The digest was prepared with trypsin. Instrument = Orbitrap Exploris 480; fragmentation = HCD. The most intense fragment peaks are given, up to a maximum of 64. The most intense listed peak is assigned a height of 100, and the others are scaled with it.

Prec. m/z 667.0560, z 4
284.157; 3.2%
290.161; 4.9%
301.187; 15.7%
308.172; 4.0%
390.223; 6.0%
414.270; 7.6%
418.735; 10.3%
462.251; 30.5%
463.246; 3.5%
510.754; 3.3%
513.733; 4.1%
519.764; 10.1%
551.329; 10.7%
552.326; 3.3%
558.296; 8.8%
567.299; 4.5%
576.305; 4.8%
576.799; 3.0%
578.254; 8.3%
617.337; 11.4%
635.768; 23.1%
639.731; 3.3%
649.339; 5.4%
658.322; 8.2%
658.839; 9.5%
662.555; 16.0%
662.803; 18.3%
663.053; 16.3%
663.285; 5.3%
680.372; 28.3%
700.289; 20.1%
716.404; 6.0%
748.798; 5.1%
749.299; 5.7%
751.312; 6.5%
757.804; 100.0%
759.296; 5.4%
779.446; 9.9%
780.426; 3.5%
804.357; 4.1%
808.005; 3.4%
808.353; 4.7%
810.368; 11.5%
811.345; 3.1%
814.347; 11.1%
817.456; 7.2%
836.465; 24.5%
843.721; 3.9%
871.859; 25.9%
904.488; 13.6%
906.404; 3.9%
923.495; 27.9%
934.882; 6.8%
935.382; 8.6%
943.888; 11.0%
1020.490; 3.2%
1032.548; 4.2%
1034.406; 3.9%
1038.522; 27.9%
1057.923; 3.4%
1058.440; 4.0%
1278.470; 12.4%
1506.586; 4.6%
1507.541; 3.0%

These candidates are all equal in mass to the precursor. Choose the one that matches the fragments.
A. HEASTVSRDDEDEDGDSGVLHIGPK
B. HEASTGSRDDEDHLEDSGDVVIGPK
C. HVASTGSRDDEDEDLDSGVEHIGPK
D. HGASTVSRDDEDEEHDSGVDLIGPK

The answer is HVASTGSRDDEDEDLDSGVEHIGPK, option C. How many b and y ions match? 6 for A, 4 for B, 24 for C and 8 for D.

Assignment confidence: near certain, 99%
What each peak is: y3-NH3 = 284.157; b3-H2O = 290.161; y3 = 301.187; b3 = 308.172; y7 2+ = 390.223; y4 = 414.270; y8 2+ = 418.735; y9 2+ = 462.251; y10-H2O 2+ = 510.754; b10 2+ = 513.733; y10 2+ = 519.764; y5 = 551.329; y11-H2O 2+ = 567.299; y11 2+ = 576.305; b11 2+ = 578.254; b12 2+ = 635.768; parent-H2O 4+ = 662.555; parent-NH3 4+ = 662.803; parent-NH3 4+ isotope = 663.053; y6 = 680.372; b13 2+ = 700.289; b14-H2O 2+ = 748.798; b14-H2O 2+ isotope = 749.299; b21 3+ = 751.312; b14 2+ = 757.804; y7 = 779.446; y23 3+ = 810.368; b15 2+ = 814.347; y8 = 836.465; b16 2+ = 871.859; y9 = 923.495; b18-H2O 2+ = 934.882; b18-H2O 2+ isotope = 935.382; b18 2+ = 943.888; y10 = 1038.522